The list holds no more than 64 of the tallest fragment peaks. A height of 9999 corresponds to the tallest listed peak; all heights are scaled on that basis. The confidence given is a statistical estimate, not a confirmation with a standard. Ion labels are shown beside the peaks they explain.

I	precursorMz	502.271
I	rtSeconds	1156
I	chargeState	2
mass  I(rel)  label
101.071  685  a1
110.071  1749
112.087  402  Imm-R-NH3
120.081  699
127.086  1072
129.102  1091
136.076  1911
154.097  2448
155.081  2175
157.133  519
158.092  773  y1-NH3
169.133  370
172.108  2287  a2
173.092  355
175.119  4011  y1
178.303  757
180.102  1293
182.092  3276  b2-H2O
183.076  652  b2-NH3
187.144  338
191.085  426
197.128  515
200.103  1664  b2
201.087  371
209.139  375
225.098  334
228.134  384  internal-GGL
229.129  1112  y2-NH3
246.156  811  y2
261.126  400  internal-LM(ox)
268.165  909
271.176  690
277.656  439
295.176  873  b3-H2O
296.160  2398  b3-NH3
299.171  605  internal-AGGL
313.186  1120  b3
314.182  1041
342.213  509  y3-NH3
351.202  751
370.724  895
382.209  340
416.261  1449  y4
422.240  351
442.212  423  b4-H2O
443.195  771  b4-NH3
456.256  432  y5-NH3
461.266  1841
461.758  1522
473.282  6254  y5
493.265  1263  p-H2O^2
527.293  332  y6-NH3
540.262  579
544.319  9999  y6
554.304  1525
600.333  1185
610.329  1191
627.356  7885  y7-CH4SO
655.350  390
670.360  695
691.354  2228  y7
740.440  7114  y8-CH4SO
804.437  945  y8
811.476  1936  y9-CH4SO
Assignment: QALM(ox)AGGLAR [firm, 99%]
Modified residues: oxidation on M4 | Monoisotopic mass: 1002.5280 Da | Share of listed intensity explained: 67% | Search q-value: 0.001 | Species: Scylla paramamosain | Measured neutral mass: 1002.527 Da

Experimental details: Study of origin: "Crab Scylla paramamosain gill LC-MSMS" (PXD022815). Taxonomy: Scylla paramamosain. Digestion was done with trypsin. Fragmentation by HCD; spectra measured on Orbitrap Fusion Lumos.